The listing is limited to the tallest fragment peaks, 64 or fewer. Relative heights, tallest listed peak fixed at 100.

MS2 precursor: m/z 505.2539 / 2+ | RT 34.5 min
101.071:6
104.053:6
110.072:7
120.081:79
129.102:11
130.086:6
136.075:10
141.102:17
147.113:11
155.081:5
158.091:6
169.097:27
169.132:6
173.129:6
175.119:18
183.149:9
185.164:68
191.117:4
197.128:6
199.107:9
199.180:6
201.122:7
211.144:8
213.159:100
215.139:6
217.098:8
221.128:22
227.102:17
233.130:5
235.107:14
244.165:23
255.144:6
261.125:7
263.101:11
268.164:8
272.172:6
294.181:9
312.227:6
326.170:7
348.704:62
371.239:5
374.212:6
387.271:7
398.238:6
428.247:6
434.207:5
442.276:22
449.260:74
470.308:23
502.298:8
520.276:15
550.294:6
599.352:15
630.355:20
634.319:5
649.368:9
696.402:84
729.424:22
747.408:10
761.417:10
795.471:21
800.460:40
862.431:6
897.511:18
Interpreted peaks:
- y(1), 147.113
- y(2), 294.181
- y(4), 520.276
- y(5), 634.319
- y(6), 747.408
- y(7), 862.431
- b(2), 263.101
- y(1)-H2O, 129.102
- y(1)-NH3, 130.086
- a(2), 235.107
- F immonium, 120.081
ID: FDLNPEFK
Certainty: secure
Modifications: none
Molecular formula: C48H68N10O14
Precursor error: +1.6 ppm
Matched intensity: 16%
Bond coverage: 6 of 7
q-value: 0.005
Neutral mass: 1008.493 Da
Further peaks fit a co-eluting peptide: IPAVQDLVR [z=2] - y(1) 175.119, b(2) 211.144, y(3) 387.271, y(4) 502.298, y(5) 630.355, y(6) 729.424, y(7) 800.460, y(8) 897.511

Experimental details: The sample comes from Arabidopsis thaliana. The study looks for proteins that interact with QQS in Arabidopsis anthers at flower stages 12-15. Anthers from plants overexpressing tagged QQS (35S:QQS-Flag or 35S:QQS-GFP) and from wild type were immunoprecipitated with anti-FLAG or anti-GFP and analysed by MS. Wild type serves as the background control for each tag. Anthers at flower stages 12-15 were collected; proteins were immunoprecipitated via the FLAG or GFP tag and analysed by LC-MS/MS on an LTQ instrument. Recorded for this sample: material: anthers; time: flower stage 12-15; genotype: wild type; extract: anti-FLAG immunoprecipitation. The proteins underwent trypsin digestion. Note that the data were acquired on LTQ with HCD fragmentation.